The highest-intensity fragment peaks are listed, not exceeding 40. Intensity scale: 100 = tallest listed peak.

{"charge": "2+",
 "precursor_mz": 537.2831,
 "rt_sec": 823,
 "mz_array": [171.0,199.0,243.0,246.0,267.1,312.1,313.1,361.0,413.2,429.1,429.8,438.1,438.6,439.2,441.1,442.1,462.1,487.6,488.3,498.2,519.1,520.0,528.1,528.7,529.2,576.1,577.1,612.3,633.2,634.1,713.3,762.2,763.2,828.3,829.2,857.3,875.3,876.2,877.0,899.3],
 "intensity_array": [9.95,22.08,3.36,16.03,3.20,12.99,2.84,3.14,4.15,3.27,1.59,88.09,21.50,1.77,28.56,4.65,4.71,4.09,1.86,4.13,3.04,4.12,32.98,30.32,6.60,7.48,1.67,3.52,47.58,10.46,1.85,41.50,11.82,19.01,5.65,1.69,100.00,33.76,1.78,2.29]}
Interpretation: LADLQADTAR [45%]; or another sequence or form [55%]
Precursor neutral mass: 1072.552 Da
Assigned peaks: y2 at 246.0, y4 at 462.1, y5^2 at 267.1, b4 at 413.2, b6 at 612.3, b8 at 828.3, b9 at 899.3, parent-H2O^2 at 528.1, b8 isotope at 829.2

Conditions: The sample is from Homo sapiens. The sample: material: blood serum; extract: monomeric IgA1 fraction. Proteins were cut into peptides with trypsin. Data acquired on LTQ Orbitrap Velos. Fragment tolerance: 0.5 m/z.